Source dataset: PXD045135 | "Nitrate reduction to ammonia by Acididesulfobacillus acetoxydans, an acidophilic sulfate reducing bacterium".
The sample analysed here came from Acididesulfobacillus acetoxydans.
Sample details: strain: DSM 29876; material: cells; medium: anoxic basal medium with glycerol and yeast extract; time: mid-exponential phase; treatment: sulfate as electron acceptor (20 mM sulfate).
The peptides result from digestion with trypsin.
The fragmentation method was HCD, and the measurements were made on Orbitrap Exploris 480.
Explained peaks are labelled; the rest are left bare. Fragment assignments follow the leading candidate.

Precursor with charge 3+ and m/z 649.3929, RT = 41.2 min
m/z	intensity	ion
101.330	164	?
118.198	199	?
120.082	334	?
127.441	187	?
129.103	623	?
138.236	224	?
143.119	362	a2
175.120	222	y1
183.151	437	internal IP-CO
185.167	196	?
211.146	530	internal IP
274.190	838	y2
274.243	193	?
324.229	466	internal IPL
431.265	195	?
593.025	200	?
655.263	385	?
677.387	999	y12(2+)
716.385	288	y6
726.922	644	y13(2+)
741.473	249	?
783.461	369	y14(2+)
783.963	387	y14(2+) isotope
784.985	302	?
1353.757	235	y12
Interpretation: GIPLIVPIGLEKMVPDVR, probable
Modifications: none | Molecular formula: C90H156N22O23S | Share of listed intensity explained: 63% | Cleavages seen: 6 of 17 | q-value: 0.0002 | Organism: Acididesulfobacillus acetoxydans | Residues whose order the peaks leave open: G1-L4, P7-K12, M13-D16